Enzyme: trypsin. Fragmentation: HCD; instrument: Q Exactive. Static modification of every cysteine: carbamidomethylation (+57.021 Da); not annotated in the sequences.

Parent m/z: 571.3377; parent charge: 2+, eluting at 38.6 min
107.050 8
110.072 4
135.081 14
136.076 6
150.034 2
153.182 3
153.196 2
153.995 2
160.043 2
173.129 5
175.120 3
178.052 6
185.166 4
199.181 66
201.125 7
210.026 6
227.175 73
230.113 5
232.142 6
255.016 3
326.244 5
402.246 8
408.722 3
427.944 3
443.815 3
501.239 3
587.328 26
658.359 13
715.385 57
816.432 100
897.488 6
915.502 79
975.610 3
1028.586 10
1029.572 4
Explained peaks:
y1 +R: 175.120
y2 +G: 232.142
y4 +GI: 402.246
y6 +GQ: 587.328
y7 +A: 658.359
y8 +G: 715.385
y9 +T: 816.432
y9 2+: 408.722
y10 +V: 915.502
y11 +L: 1028.586
b2 +IL: 227.175
b3 +V: 326.244
y10-H2O: 897.488
a2: 199.181
int(VT-CO): 173.129
int(VT): 201.125
int(TGA): 230.113
ID: ILVTGAGQGIGR [0.99]
Modifications: none
Calculated mass: 1140.6615 Da
Backbone bonds with an ion: 9 of 11
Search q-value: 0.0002
Order not fixed by the main ion series: G7-Q8, G9-I10